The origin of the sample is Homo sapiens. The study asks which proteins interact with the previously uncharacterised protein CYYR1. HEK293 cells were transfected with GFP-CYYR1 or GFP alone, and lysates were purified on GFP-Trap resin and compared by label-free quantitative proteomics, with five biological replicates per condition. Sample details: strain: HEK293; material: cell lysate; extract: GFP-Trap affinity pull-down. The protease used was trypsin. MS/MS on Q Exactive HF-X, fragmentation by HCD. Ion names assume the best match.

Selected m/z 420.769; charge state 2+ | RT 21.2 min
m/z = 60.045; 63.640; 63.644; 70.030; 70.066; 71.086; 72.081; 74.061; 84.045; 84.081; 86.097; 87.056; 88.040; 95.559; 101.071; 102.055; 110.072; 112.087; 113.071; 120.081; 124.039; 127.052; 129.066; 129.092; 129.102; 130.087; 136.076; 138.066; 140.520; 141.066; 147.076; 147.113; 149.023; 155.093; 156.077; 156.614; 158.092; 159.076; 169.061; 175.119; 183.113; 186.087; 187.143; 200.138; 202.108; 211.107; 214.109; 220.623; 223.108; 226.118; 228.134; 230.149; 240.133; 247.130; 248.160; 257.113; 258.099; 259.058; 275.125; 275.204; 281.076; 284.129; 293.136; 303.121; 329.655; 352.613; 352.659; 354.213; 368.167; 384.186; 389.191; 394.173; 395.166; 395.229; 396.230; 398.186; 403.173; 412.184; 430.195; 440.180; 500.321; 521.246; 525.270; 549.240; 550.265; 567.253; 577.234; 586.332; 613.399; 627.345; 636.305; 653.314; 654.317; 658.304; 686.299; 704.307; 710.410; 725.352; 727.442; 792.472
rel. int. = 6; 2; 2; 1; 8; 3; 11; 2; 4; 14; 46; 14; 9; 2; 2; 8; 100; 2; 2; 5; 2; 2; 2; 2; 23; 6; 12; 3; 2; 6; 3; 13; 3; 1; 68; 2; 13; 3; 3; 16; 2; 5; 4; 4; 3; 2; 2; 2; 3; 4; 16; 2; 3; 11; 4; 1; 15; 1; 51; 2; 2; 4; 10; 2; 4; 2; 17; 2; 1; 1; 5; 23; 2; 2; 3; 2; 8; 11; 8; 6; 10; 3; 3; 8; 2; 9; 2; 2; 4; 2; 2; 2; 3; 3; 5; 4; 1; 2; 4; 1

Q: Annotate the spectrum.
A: 86.097: immonium L/I | 129.102: y1-H2O | 228.134: b2 | 87.056: immonium N | 84.081: immonium K-NH3 | 147.113: y1 | 500.321: y4 | 70.066: immonium P | 130.087: y1-NH3 | 727.442: y6 | 200.138: a2 | 613.399: y5 | 84.045: immonium Q-NH3 | 211.107: b2-NH3 | 275.204: y2 | 101.071: immonium Q | 710.410: y6-NH3

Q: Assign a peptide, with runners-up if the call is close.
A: INLPQKK (95%)